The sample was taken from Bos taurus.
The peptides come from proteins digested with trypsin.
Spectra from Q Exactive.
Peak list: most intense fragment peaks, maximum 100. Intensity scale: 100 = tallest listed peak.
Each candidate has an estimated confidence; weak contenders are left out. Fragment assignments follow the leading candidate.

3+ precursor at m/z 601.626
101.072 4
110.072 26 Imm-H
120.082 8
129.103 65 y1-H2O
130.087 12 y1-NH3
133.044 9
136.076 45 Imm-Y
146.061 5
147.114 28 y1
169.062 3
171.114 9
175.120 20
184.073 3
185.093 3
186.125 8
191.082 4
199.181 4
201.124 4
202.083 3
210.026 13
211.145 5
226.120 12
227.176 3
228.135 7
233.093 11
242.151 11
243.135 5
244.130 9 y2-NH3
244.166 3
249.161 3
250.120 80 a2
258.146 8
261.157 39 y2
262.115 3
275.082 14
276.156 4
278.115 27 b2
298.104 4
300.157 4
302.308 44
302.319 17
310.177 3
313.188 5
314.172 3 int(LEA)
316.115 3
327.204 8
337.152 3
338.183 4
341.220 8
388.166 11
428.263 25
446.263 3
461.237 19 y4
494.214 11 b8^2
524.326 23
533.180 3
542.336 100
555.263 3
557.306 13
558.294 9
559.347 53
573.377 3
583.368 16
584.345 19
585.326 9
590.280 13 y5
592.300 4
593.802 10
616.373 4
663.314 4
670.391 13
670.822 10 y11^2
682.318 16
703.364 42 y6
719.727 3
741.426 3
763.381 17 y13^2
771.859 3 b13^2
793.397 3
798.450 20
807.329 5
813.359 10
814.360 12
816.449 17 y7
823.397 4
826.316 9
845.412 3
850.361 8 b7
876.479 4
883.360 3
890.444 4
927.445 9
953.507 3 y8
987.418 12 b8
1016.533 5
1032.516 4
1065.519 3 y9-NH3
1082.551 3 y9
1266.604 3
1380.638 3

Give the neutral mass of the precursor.
1801.856 Da, from (m/z − 1.00728) × 3.

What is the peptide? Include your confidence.
* NYGKEEEHILEAENK - very high

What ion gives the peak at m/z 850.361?
The peak at m/z 850.361 is b7: the first 7 residues (NYGKEEE), charge 1+.

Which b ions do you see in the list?
b2, b7, b8 and b13.

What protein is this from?
B-cell receptor-associated protein 29 (BCAP29, Q32KL9), residues 164 to 178.